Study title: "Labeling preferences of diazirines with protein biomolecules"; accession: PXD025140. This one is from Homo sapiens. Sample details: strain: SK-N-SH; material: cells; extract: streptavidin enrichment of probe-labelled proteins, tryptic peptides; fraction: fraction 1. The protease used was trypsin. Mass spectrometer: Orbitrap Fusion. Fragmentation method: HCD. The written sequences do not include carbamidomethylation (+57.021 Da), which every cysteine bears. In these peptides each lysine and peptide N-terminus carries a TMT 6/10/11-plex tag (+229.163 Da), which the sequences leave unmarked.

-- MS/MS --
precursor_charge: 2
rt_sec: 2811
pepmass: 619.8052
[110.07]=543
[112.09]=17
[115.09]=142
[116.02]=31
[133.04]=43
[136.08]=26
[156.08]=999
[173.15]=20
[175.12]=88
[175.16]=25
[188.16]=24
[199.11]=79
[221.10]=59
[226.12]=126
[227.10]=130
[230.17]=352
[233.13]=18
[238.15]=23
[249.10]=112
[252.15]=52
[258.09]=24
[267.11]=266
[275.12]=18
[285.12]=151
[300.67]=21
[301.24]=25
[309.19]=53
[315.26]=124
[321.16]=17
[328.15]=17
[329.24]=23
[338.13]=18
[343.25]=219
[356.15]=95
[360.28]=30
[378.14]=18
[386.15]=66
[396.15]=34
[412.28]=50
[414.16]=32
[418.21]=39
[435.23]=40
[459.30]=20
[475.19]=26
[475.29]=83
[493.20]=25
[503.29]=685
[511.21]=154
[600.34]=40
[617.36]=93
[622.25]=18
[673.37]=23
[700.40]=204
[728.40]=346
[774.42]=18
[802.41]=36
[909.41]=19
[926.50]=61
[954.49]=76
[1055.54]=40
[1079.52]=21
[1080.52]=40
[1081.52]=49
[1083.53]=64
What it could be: {"ICPQPEEH": "99%"}
Theoretical neutral mass: 1237.5964 Da
Precursor error: -0.5 ppm
Backbone bonds with an ion: 7 of 7
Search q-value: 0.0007
Protein match: Alpha-2-macroglobulin (A2M, Q7SIH1)
Measured neutral mass: 1237.596 Da
Peak identities:
156.08,y1
503.29,b2
110.07,imm. H
230.17,whole tag
728.40,b4
267.11,y2-H2O
343.25,b1
700.40,a4
511.21,y4
285.12,y2
227.10,int(PE)
226.12,int(PQ)
315.26,a1
356.15,int(PEE)
475.29,a2
199.11,int(PE-CO)
954.49,b6
386.15,int(CPQ)
1083.53,b7
926.50,a6
133.04,imm. C(cam)
1055.54,a7
600.34,b3
396.15,y3-H2O
414.16,y3
493.20,y4-H2O
258.09,int(CP)
338.13,int(PEE-H2O)
622.25,y5-NH3